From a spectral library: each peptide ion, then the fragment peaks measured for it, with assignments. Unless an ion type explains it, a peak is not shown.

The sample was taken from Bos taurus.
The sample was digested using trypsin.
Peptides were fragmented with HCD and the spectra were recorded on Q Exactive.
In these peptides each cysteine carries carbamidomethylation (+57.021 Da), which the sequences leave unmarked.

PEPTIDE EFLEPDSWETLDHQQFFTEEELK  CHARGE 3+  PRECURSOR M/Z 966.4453
147.112 43 y1
213.087 32 int. PD
215.139 54 int. TL
233.165 29 int. FL-CO
243.134 232 int. LE
249.123 344 a2
259.110 89 b2-H2O
260.197 68 y2
261.160 26 int. FL
277.118 413 b2
300.119 42 int. PDS
371.230 24 y3-H2O
372.191 231 b3-H2O
389.239 40 y3
390.201 155 b3
491.252 30 a4
501.232 32 b4-H2O
518.282 57 y4
519.240 63 b4
615.238 47 int. PDSWE
647.329 37 y5
718.354 23 y11++
748.370 74 y6
882.927 65 y14++
895.440 73 y7
938.440 26 y15-H2O++
947.447 85 y15++
1040.490 63 y16++
1042.508 68 y8
1084.003 157 y17++
1141.524 61 y18++
1170.567 53 y9
1181.050 96 y19-H2O++
1190.050 999 y19++
1245.563 122 y20-H2O++
1254.569 105 y20++
1298.623 42 y10
1311.109 102 y21++
1435.687 86 y11
1550.710 62 y12
1663.783 24 y13
1764.848 37 y14
Probability correct: 99%

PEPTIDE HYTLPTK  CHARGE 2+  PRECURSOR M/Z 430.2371
147.113 999 y1
230.151 202 y2-H2O
248.160 544 y2
273.134 160 a2
301.129 415 b2
402.178 356 b3
421.233 181 precursor-H2O++
497.251 227 b4-H2O
515.260 275 b4
612.313 213 b5
695.345 145 b6-H2O
Probability correct: 95%

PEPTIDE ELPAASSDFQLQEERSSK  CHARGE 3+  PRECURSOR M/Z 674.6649
147.113 327 y1
215.139 707 a2
240.134 163 int. PAA
243.134 146 b2
322.175 131 b3-H2O
529.224 144 int. PAASSD
593.956 999 y16+++
727.348 144 y12++
735.372 151 y6
770.867 343 y13++
806.385 870 y14++
841.902 487 y15++
863.419 160 y7
890.427 739 y16++
Probability correct: 99%